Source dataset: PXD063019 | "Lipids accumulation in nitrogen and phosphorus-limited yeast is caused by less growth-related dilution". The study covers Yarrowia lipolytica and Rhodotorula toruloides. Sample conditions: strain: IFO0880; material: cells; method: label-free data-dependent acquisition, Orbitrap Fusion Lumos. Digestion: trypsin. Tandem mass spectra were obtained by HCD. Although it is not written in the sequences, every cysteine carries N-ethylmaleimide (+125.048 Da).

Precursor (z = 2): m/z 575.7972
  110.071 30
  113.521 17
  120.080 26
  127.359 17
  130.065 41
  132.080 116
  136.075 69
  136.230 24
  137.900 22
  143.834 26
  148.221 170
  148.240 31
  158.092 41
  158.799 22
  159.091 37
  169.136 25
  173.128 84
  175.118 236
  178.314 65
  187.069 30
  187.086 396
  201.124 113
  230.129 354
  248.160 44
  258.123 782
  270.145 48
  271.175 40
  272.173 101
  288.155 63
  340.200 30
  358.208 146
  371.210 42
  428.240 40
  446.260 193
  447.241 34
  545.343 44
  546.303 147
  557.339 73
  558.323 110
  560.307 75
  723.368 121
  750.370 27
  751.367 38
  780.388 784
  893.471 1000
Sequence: AWLGYNPTTK (confidence 0.99)
PTMs: none
Elemental formula: C54H79N13O15
Calculated monoisotopic mass: 1149.5819 Da
Precursor error: -1.7 ppm
Matched intensity: 59%
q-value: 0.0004
Measured neutral mass: 1149.580 Da
Termini: one end was not made by the enzyme
Order taken from the database: A1-W2, P7-T8, T9-K10
Ions assigned: [(893.471, "y8"), (780.388, "y7"), (258.123, "b2"), (230.129, "a2"), (446.260, "y4"), (723.368, "y6"), (560.307, "y5"), (136.075, "imm Y"), (248.160, "y2"), (371.210, "b3"), (159.091, "imm W"), (447.241, "y8++")]